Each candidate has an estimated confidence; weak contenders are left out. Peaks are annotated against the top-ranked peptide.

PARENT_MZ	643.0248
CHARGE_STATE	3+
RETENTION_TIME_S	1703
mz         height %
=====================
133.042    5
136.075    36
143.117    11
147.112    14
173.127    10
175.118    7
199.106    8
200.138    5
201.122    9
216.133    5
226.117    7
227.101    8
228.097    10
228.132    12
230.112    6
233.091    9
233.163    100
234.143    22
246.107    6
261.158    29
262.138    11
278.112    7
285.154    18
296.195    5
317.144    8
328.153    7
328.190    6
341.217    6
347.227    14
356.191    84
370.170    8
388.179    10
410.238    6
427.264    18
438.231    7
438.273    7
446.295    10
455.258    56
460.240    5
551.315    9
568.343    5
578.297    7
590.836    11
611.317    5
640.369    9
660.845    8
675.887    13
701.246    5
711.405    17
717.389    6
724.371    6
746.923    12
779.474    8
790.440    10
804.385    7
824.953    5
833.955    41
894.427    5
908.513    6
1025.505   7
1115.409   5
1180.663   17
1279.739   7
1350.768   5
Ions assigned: 233.16 -> a2; 833.96 -> y16^2; 261.16 -> b2; 234.14 -> y2; 711.41 -> y13^2; 1180.66 -> y10; 147.11 -> y1; 347.23 -> y3; 675.89 -> y12^2; 746.92 -> y14^2; 590.84 -> y10^2; 446.30 -> y4; 790.44 -> y15^2; 228.10 -> int. SSA-18; 173.13 -> int. LS-28; 640.37 -> y11^2; 201.12 -> int. LS; 317.14 -> int. SSAA; 779.47 -> y7; 1279.74 -> y11; 246.11 -> int. SSA; 908.51 -> y8; 230.11 -> int. SAA; 216.13 -> y2-18; 824.95 -> y16-18^2; 296.20 -> int. PVV; 1350.77 -> y12
Putative peptide: FLSSAAAVSK[+57.0215]EHPVVISK (70%)
Neutral mass: 1926.053 Da

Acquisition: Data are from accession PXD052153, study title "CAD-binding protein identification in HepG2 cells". The sample comes from Homo sapiens. The study asks how CAD (trifunctional carbamoyl-phosphate synthase, aspartate transcarbamoylase, dihydroorotase) promotes cancer cell proliferation. FLAG-tagged CAD was affinity-purified from stably expressing HepG2 cells, and co-purifying proteins were identified by tandem mass spectrometry. Anti-FLAG M2 agarose pull-down of FLAG-CAD from HepG2 cells, washed in ammonium bicarbonate, on-bead DTT/IAA reduction-alkylation and trypsin digestion, C18 cleanup; LC-MS/MS on Q Exactive. Recorded for this sample: strain: HepG2; material: cell lysate; genotype: stable expression of FLAG-tagged CAD; treatment: pull-down with bait FLAG-CAD; extract: anti-FLAG M2 affinity purification, on-bead tryptic digest. Digestion: trypsin. Instrument: Q Exactive; fragmentation: HCD.